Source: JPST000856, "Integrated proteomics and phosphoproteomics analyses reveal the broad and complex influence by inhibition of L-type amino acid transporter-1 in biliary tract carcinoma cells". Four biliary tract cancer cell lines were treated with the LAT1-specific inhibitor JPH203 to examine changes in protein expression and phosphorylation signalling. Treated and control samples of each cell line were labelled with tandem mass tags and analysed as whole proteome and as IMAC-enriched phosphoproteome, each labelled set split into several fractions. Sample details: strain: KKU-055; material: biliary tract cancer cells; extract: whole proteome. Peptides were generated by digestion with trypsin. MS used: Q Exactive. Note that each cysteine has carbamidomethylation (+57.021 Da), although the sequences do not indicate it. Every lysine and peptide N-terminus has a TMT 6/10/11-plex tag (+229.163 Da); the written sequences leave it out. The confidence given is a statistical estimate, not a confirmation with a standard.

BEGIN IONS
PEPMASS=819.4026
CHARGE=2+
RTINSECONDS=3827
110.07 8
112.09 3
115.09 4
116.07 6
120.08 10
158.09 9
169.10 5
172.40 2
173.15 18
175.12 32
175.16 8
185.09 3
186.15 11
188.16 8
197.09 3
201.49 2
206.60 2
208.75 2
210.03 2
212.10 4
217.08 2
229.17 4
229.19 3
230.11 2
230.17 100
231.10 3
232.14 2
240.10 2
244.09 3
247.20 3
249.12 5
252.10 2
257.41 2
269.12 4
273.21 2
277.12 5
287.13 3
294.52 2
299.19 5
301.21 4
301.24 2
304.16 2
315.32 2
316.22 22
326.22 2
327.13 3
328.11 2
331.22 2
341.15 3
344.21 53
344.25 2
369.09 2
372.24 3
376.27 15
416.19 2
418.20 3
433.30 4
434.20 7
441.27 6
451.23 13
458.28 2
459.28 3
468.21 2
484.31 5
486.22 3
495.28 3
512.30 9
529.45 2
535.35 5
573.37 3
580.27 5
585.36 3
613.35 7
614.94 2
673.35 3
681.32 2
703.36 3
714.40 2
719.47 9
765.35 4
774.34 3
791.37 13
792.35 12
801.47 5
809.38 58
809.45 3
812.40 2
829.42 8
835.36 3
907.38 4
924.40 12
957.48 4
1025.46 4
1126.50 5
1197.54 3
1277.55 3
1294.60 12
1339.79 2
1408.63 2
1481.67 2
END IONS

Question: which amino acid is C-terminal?
Arginine, R.

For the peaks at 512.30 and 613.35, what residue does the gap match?
Difference 101.05, in line with threonine (T) (residue mass 101.05).

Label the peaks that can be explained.
112.09 = immonium R-NH3, 120.08 = immonium F, 158.09 = y1-NH3+, 169.10 = int PA, 175.12 = y1+, 212.10 = int QT-H2O, 217.08 = int TN[+0.9840], 230.11 = int QT, 230.17 = cleaved tag, 231.10 = int TE, 244.09 = int N[+0.9840]Q, 249.12 = int EF-CO, 277.12 = int EF, 287.13 = y2-NH3+, 304.16 = y2+, 316.22 = a1+, 344.21 = b1+, 434.20 = y3-NH3+, 441.27 = b2+, 451.23 = y3+, 484.31 = a3+, 486.22 = int PATTN[+0.9840], 495.28 = b3-NH3+, 512.30 = b3+, 580.27 = y4+, 585.36 = a4+, 613.35 = b4+, 681.32 = y5+, 714.40 = b5+, 791.37 = y6-H2O+, 792.35 = y6-NH3+, 809.38 = y6+, 812.40 = b6-NH3+, 829.42 = b6+, 907.38 = y7-NH3+, 924.40 = y7+, 957.48 = b7+, 1025.46 = y8+, 1126.50 = y9+, 1197.54 = y10+, 1294.60 = y11+

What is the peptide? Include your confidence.
  NPATTN[+0.9840]QTEFER (99%)

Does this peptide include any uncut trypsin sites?
Zero missed sites.